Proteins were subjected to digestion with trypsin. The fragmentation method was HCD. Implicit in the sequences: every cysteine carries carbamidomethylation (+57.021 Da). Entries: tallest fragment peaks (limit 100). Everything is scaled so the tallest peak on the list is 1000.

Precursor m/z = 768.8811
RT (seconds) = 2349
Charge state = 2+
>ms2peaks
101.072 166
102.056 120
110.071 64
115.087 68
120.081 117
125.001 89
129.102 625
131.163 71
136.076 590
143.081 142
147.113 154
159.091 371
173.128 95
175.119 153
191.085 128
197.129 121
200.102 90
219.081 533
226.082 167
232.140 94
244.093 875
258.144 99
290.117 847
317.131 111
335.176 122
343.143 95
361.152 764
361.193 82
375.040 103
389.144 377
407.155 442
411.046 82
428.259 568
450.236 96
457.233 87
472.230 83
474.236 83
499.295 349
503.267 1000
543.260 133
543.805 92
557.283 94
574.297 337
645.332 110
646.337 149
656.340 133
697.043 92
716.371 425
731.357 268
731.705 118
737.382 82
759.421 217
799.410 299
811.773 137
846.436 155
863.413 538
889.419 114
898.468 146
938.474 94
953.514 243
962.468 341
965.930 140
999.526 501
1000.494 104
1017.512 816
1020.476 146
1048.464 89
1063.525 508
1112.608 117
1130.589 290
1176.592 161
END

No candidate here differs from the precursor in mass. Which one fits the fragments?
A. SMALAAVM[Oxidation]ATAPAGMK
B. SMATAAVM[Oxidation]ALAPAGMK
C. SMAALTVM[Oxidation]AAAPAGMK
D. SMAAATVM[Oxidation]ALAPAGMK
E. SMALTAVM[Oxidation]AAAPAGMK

C - SMAALTVM[Oxidation]AAAPAGMK. For the b and y ions, the match counts are 8 for A, 6 for B, 14 for C, 8 for D and 10 for E.

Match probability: 99%
Peak identities: {"129.102": "y1-H2O", "147.113": "y1", "191.085": "a2", "219.081": "b2", "290.117": "b3", "335.176": "y3", "343.143": "b4-H2O", "361.152": "b4", "474.236": "b5", "503.267": "y5", "557.283": "b6-H2O", "574.297": "y6", "645.332": "y7", "656.340": "b7-H2O", "716.371": "y8", "799.410": "y9-CH4SO", "863.413": "y9", "962.468": "y10", "999.526": "y11-CH4SO", "1063.525": "y11", "1112.608": "y12-CH4SO", "1176.592": "y12"}